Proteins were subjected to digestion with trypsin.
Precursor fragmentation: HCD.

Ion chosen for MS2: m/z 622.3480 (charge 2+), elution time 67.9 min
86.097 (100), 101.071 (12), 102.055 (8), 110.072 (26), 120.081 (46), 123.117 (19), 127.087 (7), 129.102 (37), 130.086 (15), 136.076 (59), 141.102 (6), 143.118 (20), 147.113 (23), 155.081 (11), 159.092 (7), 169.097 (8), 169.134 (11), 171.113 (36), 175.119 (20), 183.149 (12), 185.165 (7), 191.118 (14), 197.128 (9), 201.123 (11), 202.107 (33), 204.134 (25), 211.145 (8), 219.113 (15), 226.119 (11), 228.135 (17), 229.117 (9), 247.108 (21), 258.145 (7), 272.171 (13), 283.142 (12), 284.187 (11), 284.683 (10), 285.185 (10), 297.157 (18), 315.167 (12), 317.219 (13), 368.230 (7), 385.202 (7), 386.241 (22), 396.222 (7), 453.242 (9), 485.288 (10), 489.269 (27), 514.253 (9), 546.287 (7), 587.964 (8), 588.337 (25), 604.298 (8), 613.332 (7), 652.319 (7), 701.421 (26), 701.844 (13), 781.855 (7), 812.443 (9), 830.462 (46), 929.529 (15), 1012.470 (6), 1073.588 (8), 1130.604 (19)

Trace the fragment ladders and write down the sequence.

The precursor at m/z 622.3480 with charge 2+ has a neutral mass of 1242.681 Da.

We read the y series from the C-terminus, starting from water plus a proton (19.018):
y1 147.113: +128.095 = K
y2 204.134: +57.021 = G
y3 317.219: +113.085 = L/I
y4 489.269: +172.050 = D(+57.02)
y5 588.337: +99.068 = V
y6 701.421: +113.084 = L/I
y7 830.462: +129.041 = E
y8 929.529: +99.067 = V
y10 1073.588: +144.059 = possibly G + S
y11 1130.604: +57.016 = G
Final y -> MH+: 113.08 = L/I

In the b series, reading runs from the N-terminus and begins at a proton (1.007):
b2 171.113: +170.106 = possibly A + V, or G + L/I
b3 228.135: +57.022 = G
b4 315.167: +87.032 = S

Peptide matched to the spectrum: LGGSVELVD(+57.02)IGK, computed mass 1242.682 Da. Telling L from I takes more than these masses.

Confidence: 90%
Ions assigned: 86.097 L/I immonium, 102.055 E immonium, 129.102 y1-H2O+, 130.086 y1-NH3+, 143.118 a2+, 147.113 y1+, 171.113 b2+, 201.123 int VE-CO, 204.134 y2+, 228.135 b3+, 229.117 int VE, 297.157 b4-H2O+, 315.167 b4+, 317.219 y3+, 396.222 b5-H2O+, 489.269 y4+, 514.253 int ELVD(+57.02), 588.337 y5+, 701.421 y6+, 812.443 y7-H2O+, 830.462 y7+, 929.529 y8+, 1073.588 y10+, 1130.604 y11+